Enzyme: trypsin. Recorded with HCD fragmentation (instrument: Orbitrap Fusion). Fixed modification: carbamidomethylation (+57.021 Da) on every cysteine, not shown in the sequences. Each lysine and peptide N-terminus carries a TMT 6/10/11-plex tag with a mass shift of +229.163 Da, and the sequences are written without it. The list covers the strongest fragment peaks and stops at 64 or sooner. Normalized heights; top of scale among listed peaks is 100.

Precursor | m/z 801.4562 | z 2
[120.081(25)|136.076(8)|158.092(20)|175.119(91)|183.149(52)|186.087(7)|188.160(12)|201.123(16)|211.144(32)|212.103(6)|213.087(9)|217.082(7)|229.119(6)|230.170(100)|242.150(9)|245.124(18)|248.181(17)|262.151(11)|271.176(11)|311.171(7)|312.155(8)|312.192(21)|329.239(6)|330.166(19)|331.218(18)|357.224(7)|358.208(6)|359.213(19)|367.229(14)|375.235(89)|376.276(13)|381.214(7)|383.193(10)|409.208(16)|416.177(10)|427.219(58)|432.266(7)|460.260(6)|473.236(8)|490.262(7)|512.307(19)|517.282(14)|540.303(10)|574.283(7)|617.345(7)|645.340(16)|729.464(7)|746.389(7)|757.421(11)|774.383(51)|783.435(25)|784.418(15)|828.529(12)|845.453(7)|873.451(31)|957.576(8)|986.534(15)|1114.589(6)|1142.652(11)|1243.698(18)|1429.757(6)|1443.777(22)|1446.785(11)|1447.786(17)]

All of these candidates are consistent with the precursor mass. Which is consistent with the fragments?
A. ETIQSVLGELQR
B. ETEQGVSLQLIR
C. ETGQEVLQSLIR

Choose C, ETGQEVLQSLIR.

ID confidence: 90%
Other possibilities: ETGQEVLQLSIR: 10%
Explained peaks for the first candidate: 175.119 (y1 +R), 729.464 (y6), 828.529 (y7 +V), 957.576 (y8 +E), 1142.652 (y10 +GQ), 1243.698 (y11 +T), 359.213 (b1 +E), 460.260 (b2 +T), 517.282 (b3 +G), 645.340 (b4 +Q), 774.383 (b5 +E), 873.451 (b6 +V), 986.534 (b7 +L), 1114.589 (b8 +Q), 158.092 (y1-NH3), 271.176 (y2-NH3), 331.218 (a1), 432.266 (a2), 617.345 (a4), 746.389 (a5), 845.453 (a6), 416.177 (int. TGQE), 230.170 (cleaved tag)